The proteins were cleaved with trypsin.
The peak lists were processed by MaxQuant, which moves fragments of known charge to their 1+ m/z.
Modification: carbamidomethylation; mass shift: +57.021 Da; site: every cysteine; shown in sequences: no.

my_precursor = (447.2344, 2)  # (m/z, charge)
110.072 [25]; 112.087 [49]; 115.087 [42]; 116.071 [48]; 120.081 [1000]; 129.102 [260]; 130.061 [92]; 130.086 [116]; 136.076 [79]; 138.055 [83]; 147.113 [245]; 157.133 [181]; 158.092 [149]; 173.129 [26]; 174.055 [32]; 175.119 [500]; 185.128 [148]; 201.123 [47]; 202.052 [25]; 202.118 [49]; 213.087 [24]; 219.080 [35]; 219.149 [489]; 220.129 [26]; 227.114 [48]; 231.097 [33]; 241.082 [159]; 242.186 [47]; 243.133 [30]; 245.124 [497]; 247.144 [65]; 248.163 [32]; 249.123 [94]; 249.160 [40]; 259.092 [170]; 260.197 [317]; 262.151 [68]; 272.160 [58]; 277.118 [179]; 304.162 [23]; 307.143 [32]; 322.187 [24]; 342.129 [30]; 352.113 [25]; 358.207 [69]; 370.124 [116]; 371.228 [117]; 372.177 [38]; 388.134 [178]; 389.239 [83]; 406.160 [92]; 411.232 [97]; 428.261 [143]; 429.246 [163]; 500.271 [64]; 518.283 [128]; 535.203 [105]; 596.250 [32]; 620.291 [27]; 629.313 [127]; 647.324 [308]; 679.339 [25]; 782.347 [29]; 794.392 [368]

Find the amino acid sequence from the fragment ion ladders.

The precursor ion (m/z 447.2344, charge 2+) has a neutral mass of 892.454 Da.

Reading from the C-terminal end, the y series starts at water plus a proton (19.018):
y1 147.113: +128.095 = K
y2 260.197: +113.084 = L/I
y3 389.239: +129.042 = E
y4 518.283: +129.044 = E
y5 647.324: +129.041 = E
y6 794.392: +147.068 = F
Beyond the last y ion, up to the whole peptide (MH+): 99.07 = V

The peptide comes out as VFEEELK, calculated mass 892.454 Da. Telling L from I takes more than these masses.

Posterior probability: 0.99
Fragment ions: y1 at 147.113 | y2 at 260.197 | y3 at 389.239 | y4 at 518.283 | y5 at 647.324 | y6 at 794.392 | b2 at 247.144 | y1-H2O at 129.102 | y1-NH3 at 130.086 | y2-H2O at 242.186 | y3-H2O at 371.228 | y4-H2O at 500.271 | y5-H2O at 629.313 | a2 at 219.149 | int(EE-CO) at 231.097 | int(EE-H2O) at 241.082 | int(EL) at 243.133 | int(FE-CO) at 249.123 | int(EE) at 259.092 | int(FE) at 277.118 | int(EEE-H2O) at 370.124 | int(EEL) at 372.177 | int(EEE) at 388.134 | int(FEE) at 406.160 | int(FEEE) at 535.203 | imm(F) at 120.081